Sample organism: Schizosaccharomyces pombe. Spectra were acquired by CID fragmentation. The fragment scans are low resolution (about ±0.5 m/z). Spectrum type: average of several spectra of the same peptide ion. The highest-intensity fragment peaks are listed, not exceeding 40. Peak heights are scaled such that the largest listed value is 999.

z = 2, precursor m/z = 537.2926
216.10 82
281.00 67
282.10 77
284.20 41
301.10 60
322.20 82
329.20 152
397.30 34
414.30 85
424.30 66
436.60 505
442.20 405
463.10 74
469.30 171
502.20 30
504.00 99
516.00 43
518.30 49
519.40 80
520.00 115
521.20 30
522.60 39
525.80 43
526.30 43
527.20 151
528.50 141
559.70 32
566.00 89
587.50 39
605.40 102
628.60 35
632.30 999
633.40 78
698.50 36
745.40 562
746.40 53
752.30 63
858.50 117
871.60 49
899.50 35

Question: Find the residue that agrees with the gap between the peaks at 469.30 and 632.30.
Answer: The distance between the peaks is 163.00, which fits the residue mass of tyrosine (Y), 163.06.

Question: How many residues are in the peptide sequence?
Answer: The peptide is 9 residues long.

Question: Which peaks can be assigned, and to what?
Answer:
mz,ion
322.20,y2
469.30,y3
632.30,y4
745.40,y5
858.50,y6
216.10,b3
329.20,b4
442.20,b5
605.40,b6
752.30,b7
899.50,b8
424.30,b5-H2O
414.30,a5
528.50,prec-H2O²⁺
633.40,y4 isotope
746.40,y5 isotope

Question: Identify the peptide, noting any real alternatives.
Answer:
#1 SGALIYFFR | 99%

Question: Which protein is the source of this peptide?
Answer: Pre-rRNA-processing protein crb3/ipi3 (crb3, Q10272), residues 107 to 115.

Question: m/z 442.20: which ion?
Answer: m/z 442.20 is assigned as b5, that is, the first 5 residues (SGALI), charge 1+.